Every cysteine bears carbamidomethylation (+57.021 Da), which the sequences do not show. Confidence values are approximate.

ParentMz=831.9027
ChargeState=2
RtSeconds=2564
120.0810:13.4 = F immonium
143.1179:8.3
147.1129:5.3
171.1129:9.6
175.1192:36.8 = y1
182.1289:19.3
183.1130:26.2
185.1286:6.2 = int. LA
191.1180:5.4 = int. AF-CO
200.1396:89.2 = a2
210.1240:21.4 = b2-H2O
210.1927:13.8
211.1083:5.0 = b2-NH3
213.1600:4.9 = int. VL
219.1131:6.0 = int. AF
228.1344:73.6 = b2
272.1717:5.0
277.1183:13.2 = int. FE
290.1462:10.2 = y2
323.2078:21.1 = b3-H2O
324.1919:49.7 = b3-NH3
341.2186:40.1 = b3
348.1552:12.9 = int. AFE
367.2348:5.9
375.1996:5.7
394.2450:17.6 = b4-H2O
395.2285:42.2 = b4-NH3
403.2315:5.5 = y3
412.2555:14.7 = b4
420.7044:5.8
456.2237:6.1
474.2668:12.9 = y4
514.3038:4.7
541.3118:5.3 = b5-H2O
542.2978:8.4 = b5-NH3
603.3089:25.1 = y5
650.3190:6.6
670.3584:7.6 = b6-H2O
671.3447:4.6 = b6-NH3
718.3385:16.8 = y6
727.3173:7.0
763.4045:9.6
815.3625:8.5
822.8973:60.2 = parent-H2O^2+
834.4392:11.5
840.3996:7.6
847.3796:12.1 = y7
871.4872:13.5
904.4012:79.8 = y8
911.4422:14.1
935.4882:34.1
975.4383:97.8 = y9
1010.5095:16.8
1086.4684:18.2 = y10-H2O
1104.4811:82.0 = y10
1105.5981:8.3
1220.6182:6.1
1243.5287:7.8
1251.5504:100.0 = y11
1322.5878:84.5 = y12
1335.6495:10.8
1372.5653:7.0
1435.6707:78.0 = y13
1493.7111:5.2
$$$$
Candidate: QVLAFEAGEDEAIDR
P(correct): 99%
Calculated monoisotopic mass: 1661.7897 Da
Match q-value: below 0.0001
Taxon: Cupriavidus necator
Neutral mass: 1661.791 Da
Stretches of unproven order: Q1-V2

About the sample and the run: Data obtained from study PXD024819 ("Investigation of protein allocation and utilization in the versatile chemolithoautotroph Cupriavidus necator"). The sample comes from Cupriavidus necator H16. The peptides come from proteins digested with trypsin. How were the spectra acquired? On Q Exactive HF, using HCD.